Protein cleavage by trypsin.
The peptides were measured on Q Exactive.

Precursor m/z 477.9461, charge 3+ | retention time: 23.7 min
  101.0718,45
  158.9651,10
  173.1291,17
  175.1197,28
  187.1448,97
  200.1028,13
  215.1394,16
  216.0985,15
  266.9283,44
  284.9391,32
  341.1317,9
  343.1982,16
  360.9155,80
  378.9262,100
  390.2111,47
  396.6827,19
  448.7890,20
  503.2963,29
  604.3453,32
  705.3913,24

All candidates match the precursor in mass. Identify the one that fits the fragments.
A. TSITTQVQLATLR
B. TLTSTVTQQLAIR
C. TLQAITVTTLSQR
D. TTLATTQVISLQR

(C)
A count of matched b and y ions gives 1 for A, 2 for B, 7 for C and 2 for D.

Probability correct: 99%
Fragment assignments:
- 101.0718: imm(Q)
- 175.1197: y1
- 187.1448: a2
- 200.1028: internal QA
- 215.1394: b2
- 216.0985: internal SQ
- 343.1982: b3
- 390.2111: y3
- 503.2963: y4
- 604.3453: y5
- 705.3913: y6